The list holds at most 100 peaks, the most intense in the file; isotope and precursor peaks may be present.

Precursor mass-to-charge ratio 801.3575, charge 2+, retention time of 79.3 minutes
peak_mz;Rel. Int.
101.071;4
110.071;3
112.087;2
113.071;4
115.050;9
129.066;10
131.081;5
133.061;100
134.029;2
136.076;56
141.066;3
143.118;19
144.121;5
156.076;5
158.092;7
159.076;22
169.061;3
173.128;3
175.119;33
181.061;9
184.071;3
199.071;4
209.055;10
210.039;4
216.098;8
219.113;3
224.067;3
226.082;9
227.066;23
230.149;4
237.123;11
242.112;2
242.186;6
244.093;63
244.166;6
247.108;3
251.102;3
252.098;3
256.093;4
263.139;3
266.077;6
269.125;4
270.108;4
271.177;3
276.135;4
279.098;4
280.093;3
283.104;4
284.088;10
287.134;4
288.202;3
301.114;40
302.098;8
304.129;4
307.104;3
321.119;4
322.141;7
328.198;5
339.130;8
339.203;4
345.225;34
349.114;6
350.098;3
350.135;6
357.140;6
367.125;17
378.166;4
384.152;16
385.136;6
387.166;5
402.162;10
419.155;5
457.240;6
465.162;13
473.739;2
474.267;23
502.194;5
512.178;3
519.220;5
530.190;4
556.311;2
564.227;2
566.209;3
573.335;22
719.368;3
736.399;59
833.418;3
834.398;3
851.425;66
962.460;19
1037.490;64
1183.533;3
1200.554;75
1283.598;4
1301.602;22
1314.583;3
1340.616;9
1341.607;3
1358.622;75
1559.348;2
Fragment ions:
  1200.554 y9+
  1358.622 y11+
  851.425 y7+
  1037.490 y8+
  244.093 b2+
  736.399 y6+
  136.076 immonium Y
  301.114 b3+
  345.225 y3+
  175.119 y1+
  474.267 y4+
  227.066 b2-NH3+
  573.335 y5+
  159.076 internal-GT
  1301.602 y10+
  384.152 b4-H2O+
  465.162 internal-YE(cam)D
  284.088 b3-NH3+
  402.162 b4+
  1340.616 y11-H2O+
  226.082 b2-H2O+
  216.098 a2+
  302.098 internal-E(cam)D
  158.092 y1-NH3+
  322.141 internal-GTY
  350.135 internal-YE(cam)
  385.136 b4-NH3+
  457.240 y4-NH3+
  328.198 y3-NH3+
  131.081 internal-GT-CO
  101.071 immonium Q
  279.098 internal-DY
  378.166 internal-DYV
  1283.598 y10-H2O+
  269.125 internal-QGT-H2O
  304.129 internal-GTY-H2O
  287.134 internal-QGT
  283.104 b3-H2O+
  834.398 y7-NH3+
  288.202 y2+
  833.418 y7-H2O+
  271.177 y2-NH3+
  141.066 internal-GT-H2O
  719.368 y6-NH3+
  251.102 internal-DY-CO
  1183.533 y9-NH3+
  566.209 internal-TYE(cam)D
  263.139 internal-YV
  556.311 y5-NH3+
  564.227 internal-E(cam)DYV
  112.087 immonium R-NH3
Proposed peptide: DQGTYE(cam)DYVEGLR
Assignment confidence: fairly high
Molecular formula: C68H100N18O27; Theoretical neutral mass: 1600.7005 Da; Explained intensity: 71%; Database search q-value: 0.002; Precursor neutral mass: 1600.700 Da; Order not fixed by the main ion series: D1-Q2

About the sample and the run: Sampled organism(s): Homo sapiens. The digestion used trypsin. Measured on LTQ Orbitrap Elite (HCD).